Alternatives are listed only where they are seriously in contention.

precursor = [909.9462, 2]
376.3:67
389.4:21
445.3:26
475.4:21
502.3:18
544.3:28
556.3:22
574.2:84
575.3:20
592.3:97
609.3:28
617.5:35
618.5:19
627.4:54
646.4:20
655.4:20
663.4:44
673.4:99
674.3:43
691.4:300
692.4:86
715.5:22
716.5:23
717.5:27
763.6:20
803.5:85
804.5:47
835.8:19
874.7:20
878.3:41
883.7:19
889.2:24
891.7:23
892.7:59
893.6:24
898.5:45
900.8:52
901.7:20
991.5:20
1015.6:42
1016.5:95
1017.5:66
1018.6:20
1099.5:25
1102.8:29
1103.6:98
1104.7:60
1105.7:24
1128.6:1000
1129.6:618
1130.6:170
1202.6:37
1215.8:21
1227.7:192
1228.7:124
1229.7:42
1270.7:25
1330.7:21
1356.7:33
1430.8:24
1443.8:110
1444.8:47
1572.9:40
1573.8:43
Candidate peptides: {"M(ox)VESEVPEVWDILEK": "very high"}
Modified residues: oxidation on M1
Monoisotopic mass: 1817.8757 Da
Error: +1.2 ppm
Stretches of unproven order: M1-V2, P7-V9, L13-K15
Assignments:
1128.6,y9+
1129.6,y9+ 13C
691.4,b6+
1227.7,y10+
1228.7,y10+ 13C
1443.8,y12+
673.4,b6-H2O+
592.3,b5+
1016.5,b9+
692.4,b6+ 13C
803.5,y6+
574.2,b5-H2O+
376.3,b3+
1017.5,b9+ 13C
1444.8,y12+ 13C
804.5,y6+ 13C
663.4,a6+
1573.8,y13+ 13C
1572.9,y13+
1202.6,b10+
617.5,y5+
1356.7,y11+
445.3,b4-H2O+
1430.8,b12+
389.4,y3+
575.3,b5-H2O+ 13C
618.5,y5+ 13C
502.3,y4+

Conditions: Species listed for the study: Bathymodiolus thermophilus and Bathymodiolus azoricus. Recorded for this sample: material: gill tissue. The protease used was trypsin. Fragment m/z values are accurate only to about 0.5.